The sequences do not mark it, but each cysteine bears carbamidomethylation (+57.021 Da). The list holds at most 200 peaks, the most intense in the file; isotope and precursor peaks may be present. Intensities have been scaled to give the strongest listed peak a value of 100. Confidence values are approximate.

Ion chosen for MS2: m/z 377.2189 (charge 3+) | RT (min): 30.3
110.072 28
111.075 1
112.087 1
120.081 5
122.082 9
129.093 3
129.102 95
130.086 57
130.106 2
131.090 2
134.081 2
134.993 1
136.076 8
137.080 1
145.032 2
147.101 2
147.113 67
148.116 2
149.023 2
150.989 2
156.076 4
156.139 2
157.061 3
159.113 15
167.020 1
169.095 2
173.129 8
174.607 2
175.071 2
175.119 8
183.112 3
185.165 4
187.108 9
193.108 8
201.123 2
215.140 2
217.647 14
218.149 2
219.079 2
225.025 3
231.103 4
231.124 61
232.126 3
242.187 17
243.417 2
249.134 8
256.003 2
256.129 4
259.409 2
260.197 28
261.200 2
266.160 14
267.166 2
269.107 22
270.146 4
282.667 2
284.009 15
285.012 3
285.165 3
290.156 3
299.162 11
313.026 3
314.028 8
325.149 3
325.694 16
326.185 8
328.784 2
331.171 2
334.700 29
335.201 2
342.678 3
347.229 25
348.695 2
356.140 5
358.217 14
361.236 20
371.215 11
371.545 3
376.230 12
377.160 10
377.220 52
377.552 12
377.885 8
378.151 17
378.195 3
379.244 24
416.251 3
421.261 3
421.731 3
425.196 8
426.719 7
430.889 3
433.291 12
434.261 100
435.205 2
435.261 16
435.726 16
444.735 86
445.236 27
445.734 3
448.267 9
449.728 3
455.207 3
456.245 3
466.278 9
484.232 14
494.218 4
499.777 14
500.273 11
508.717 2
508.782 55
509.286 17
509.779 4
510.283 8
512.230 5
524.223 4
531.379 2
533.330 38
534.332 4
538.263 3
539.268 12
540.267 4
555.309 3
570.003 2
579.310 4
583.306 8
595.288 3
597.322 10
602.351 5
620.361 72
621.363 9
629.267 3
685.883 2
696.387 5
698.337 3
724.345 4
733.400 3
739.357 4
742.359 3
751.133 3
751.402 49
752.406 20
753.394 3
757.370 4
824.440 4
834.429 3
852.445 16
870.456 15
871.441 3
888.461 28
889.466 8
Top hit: LKHMSVSSIK, firm
Mods: none
Elemental formula: C49H88N14O14S
Intensity explained: 71%
Bond coverage: 9 of 9
From protein: Replication protein A 32 kDa subunit (RPA2, P15927)
Position in protein: 234-243
Observed mass: 1128.635 Da
Residues the ladder does not order: none
Assignments: 147.11 [y1]; 260.20 [y2]; 347.23 [y3]; 434.26 [y4]; 533.33 [y5]; 620.36 [y6]; 751.40 [y7]; 888.46 [y8]; 444.74 [y8++]; 508.78 [y9++]; 242.19 [b2]; 379.24 [b3]; 510.28 [b4]; 597.32 [b5]; 299.16 [b5++]; 696.39 [b6]; 348.70 [b6++]; 870.46 [b8]; 435.73 [b8++]; 129.10 [y1-H2O]; 130.09 [y1-NH3]; 416.25 [y4-H2O]; 602.35 [y6-H2O]; 871.44 [y8-NH3]; 499.78 [y9-H2O++]; 361.24 [b3-H2O]; 579.31 [b5-H2O]; 290.16 [b5-H2O++]; 852.45 [b8-H2O]; 426.72 [b8-H2O++]; 371.22 [p-H2O+++]; 377.22 [p+++]; 157.06 [SS-H2O internal]; 159.11 [SV-CO internal]; 169.10 [SV-H2O internal]; 173.13 [SI-CO internal]; 175.07 [SS internal]; 183.11 [SI-H2O internal]; 187.11 [SV internal]; 201.12 [SI internal]; 219.08 [MS internal]; 266.16 [KH internal]; 269.11 [HM internal]; 356.14 [HMS internal]; 455.21 [HMSV internal]; 484.23 [KHMS internal]; 110.07 [imm. H]; 111.08 [imm. H isotope]; 130.11 [y1-H2O isotope]; 131.09 [y1-NH3 isotope]; 148.12 [y1 isotope]; 261.20 [y2 isotope]; 267.17 [KH internal isotope]; 371.55 [p-H2O+++ isotope]; 377.55 [p+++ isotope]; 377.89 [p+++ 2nd isotope]; 435.26 [y4 isotope]; 445.24 [y8++ isotope]; 445.73 [y8++ 2nd isotope]; 509.29 [y9++ isotope]; 534.33 [y5 isotope]; 621.36 [y6 isotope]; 752.41 [y7 isotope]; 889.47 [y8 isotope]

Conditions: The sample derives from Homo sapiens. Frag. method: HCD.